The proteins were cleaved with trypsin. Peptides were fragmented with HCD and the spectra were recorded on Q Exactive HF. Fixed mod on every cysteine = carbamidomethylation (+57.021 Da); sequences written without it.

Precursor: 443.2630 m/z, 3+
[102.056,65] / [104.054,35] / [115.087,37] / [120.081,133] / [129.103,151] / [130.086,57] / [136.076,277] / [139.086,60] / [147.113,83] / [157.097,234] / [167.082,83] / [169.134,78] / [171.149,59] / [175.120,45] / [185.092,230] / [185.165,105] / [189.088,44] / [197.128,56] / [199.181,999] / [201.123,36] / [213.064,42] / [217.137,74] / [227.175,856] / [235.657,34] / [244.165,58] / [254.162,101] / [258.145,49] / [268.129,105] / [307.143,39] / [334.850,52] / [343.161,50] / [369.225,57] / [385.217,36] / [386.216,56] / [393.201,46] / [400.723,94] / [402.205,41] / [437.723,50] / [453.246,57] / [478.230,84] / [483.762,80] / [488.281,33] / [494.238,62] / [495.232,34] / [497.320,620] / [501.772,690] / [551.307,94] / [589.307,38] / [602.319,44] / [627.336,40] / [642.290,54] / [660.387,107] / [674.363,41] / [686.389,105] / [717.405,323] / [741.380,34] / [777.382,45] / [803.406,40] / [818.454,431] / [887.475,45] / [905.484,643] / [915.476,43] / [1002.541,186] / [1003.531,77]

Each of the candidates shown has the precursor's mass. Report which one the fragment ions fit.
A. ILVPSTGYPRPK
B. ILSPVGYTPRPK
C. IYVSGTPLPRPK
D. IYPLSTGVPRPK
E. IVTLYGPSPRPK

A, sequence ILVPSTGYPRPK. b and y ions with a match: 12 for A, 6 for B, 3 for C, 3 for D and 3 for E.

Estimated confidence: 99%
Annotated peaks: 129.103: y1-H2O, 130.086: y1-NH3, 136.076: Y immonium, 147.113: y1, 157.097: internal PS-CO, 167.082: internal PS-H2O, 169.134: internal VP-CO, 185.092: internal PS, 189.088: internal ST, 197.128: internal VP, 199.181: a2, 227.175: b2, 244.165: y2, 254.162: internal PR, 334.850: y9^3, 343.161: internal PSTG, 400.723: y7-H2O^2, 453.246: y8^2, 497.320: y4, 501.772: y9^2, 551.307: y10^2, 660.387: y5, 717.405: y6, 818.454: y7, 887.475: y8-H2O, 905.484: y8, 1002.541: y9